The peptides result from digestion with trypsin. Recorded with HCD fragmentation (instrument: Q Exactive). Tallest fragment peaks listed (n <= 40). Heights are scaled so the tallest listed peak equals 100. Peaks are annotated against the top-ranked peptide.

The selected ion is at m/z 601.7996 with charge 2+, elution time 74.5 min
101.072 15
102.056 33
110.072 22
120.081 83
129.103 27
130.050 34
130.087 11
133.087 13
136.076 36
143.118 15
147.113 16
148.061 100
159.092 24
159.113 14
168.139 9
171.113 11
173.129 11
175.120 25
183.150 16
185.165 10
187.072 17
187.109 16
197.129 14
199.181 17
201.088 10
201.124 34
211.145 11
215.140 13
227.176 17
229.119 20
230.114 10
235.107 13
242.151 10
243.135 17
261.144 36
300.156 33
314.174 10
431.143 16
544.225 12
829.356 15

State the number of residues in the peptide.
Its length is 11 residues.

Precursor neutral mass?
(m/z − 1.00728) × 2 = 1201.585 Da.

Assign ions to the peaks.
102.056: imm E
130.050: y1-H2O
148.061: y1
187.072: b2
243.135: y2-H2O
261.144: y2
300.156: b3
314.174: AEL internal
431.143: DDAE internal
829.356: b8

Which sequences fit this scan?
ADLVDDAELLE
Certainty: firm

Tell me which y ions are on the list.
y1 and y2.